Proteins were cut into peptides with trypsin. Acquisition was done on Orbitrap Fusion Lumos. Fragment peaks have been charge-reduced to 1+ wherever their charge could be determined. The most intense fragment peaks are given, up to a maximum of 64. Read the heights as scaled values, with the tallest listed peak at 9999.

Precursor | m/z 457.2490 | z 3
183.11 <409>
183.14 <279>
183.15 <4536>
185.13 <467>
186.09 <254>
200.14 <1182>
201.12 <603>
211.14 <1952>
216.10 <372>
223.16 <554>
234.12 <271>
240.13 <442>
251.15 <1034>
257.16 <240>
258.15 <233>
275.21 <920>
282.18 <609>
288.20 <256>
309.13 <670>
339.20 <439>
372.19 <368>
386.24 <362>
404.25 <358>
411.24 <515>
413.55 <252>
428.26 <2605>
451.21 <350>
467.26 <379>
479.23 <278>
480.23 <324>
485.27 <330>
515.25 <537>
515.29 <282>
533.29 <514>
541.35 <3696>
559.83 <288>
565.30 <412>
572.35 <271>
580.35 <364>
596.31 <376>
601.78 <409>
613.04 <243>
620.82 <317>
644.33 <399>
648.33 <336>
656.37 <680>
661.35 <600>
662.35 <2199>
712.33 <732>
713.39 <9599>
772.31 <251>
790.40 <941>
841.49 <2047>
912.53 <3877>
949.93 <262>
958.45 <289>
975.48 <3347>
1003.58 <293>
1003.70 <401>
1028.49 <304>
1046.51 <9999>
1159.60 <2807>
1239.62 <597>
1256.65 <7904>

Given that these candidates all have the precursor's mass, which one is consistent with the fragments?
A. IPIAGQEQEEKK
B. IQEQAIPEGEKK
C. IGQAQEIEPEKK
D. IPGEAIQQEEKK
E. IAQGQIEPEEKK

Choice A (IPIAGQEQEEKK). Matched b and y ions per candidate: 11 for A, 3 for B, 4 for C, 7 for D and 5 for E.

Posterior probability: 0.99
Ions assigned: y2 275.21 | y3 404.25 | y4 533.29 | y5 661.35 | y6 790.40 | y8 975.48 | y9 1046.51 | y10 1159.60 | y11 1256.65 | b2 211.14 | b6 580.35 | y3-18 386.24 | y4-18 515.29 | y4-18^2+ 258.15 | y5-17 644.33 | y7-17^2+ 451.21 | y8-17 958.45 | y8-18^2+ 479.23 | y9-17^2+ 515.25 | y11-17 1239.62 | a2 183.15 | int. IA 185.13 | int. GQ 186.09 | int. PIA 282.18 | int. PIAG 339.20 | int. PIAGQ 467.26 | int. PIAGQE 596.31